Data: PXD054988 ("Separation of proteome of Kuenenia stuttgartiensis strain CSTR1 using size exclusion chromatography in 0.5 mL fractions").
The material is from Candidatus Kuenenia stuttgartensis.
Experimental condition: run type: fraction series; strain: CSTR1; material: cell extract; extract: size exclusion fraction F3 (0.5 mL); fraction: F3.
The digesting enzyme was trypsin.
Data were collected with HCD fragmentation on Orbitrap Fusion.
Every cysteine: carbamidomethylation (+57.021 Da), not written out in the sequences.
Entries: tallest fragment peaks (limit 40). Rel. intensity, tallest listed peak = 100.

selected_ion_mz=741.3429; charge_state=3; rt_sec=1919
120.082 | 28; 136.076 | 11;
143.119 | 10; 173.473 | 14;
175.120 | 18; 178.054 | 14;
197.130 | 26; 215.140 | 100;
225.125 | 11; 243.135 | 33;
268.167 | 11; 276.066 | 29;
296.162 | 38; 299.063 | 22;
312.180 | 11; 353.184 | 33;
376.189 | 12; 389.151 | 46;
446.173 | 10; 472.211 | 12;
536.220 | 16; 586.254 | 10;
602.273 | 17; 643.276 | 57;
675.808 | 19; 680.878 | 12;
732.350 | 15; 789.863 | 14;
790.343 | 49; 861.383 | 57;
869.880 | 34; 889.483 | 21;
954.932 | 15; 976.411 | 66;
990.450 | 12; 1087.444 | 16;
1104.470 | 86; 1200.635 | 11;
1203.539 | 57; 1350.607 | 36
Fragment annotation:
y1	175.120
y2	312.180
y3	472.211
y4	586.254
y5	643.276
y6	790.343
y7	861.383
y8	976.411
y9	1104.470
y10	1203.539
y10 2+	602.273
y11	1350.607
y11 2+	675.808
y12 2+	732.350
y13 2+	789.863
y14 2+	869.880
y16 2+	954.932
y17 2+	990.450
b2	243.135
y9-NH3	1087.444
b2-H2O	225.125
b3-H2O	296.162
b4-H2O	353.184
a2	215.140
int CD	276.066
int DLF	376.189
int LCD	389.151
int GLCD	446.173
int CDLF	536.220
F immonium	120.082
Suggested sequence: ELAGLCDLFVQDAFGNCHR [0.99]
Precursor error: +1.1 ppm
Bond coverage: 16 of 18
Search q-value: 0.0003